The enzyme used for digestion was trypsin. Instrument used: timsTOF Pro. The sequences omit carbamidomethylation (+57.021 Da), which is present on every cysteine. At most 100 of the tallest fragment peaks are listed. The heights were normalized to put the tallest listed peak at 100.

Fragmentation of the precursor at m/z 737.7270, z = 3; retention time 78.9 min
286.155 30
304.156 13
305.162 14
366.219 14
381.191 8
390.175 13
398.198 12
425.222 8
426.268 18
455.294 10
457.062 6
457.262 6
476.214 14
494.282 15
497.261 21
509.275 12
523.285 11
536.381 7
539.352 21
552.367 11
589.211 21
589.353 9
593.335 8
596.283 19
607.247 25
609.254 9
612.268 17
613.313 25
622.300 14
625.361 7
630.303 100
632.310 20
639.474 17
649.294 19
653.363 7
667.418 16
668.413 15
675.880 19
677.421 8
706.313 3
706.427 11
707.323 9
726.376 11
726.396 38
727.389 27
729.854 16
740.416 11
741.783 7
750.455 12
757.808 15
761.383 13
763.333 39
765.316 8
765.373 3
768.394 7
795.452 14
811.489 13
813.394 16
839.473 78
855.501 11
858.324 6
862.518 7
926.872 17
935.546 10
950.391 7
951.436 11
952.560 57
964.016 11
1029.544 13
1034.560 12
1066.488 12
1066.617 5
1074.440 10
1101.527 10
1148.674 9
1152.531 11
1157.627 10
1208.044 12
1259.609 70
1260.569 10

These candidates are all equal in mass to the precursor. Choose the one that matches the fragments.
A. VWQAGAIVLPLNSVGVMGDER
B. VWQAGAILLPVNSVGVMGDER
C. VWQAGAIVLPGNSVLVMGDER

Chosen: B (VWQAGAILLPVNSVGVMGDER). Series b and y, matched ions: 9 for A, 13 for B and 7 for C.

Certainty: confident
Ions assigned:
  286.155 b2
  304.156 y2
  476.214 y4
  596.283 b6-NH3
  607.247 y5
  613.313 b6
  630.303 y12++
  706.313 y6
  726.396 b7
  763.333 y7
  839.473 b8
  935.546 b9-NH3
  952.560 b9
  1148.674 b11
  1259.609 y12